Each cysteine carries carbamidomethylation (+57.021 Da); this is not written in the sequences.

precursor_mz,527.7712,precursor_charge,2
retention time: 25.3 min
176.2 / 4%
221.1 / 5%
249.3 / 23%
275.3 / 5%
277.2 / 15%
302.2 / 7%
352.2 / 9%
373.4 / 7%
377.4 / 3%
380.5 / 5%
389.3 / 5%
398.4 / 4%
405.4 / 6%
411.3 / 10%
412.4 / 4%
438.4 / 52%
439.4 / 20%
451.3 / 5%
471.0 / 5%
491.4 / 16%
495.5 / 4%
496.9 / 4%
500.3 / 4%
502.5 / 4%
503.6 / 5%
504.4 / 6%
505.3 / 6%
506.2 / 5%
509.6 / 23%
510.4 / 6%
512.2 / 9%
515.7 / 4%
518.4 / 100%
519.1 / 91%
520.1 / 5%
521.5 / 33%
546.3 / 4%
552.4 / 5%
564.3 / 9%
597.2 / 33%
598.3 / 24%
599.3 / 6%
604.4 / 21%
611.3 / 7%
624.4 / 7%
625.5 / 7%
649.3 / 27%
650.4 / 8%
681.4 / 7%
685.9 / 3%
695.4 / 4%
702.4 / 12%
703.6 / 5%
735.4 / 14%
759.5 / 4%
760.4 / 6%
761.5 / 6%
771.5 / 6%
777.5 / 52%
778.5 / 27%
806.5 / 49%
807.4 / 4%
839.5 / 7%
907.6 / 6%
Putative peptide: FTAMINTTR
Estimated confidence: 99%
Monoisotopic mass: 1053.5277 Da; Matched intensity: 30%; Backbone bonds with an ion: 6 of 8; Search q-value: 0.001; Order not shown by the fragments: T7-R9
Peak labels: y_3 377.4, y_4 491.4, y_5 604.4, y_6 735.4, y_7 806.5, y_8 907.6, b_2 249.3, b_4 451.3, b_5 564.3, b_3-H2O 302.2, b_5-H2O 546.3, a_2 221.1, parent-H2O(2+) 518.4, y_7+i 807.4

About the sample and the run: Sample details: organism: Glycine max (soybean). Proteolysis: trypsin. Instrument used: LTQ Orbitrap. Expect fragment mass errors of up to 0.5 m/z.